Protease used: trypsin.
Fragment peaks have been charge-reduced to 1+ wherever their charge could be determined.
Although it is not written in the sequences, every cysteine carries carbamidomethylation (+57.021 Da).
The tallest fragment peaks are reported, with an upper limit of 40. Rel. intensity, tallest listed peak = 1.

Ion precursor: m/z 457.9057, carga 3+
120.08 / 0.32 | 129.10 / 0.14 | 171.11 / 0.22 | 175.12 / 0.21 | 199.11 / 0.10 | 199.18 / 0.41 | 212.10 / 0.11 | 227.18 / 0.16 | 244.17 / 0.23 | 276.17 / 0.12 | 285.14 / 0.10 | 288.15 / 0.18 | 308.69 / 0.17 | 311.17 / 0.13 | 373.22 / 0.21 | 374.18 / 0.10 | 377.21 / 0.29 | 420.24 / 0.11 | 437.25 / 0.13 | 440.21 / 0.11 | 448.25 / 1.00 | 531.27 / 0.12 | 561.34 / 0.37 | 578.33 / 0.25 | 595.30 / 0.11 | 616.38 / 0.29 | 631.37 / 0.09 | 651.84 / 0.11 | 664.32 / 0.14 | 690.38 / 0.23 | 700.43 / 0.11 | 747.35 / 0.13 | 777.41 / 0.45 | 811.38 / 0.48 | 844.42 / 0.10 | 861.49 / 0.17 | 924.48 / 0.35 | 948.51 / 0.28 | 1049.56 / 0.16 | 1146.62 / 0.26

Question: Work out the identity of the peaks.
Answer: y1 = 175.12, y2 = 276.17, y3 = 377.21, y4 = 448.25, y5 = 561.34, y6 = 690.38, y7 = 777.41, y9^2+ = 531.27, b2 = 212.10, b3 = 311.17, b5 = 595.30, b7 = 811.38, b6-18 = 664.32, int(HF) = 285.14, F immonium = 120.08

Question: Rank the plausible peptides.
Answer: {"PNVHFSEIATTR": "99%"}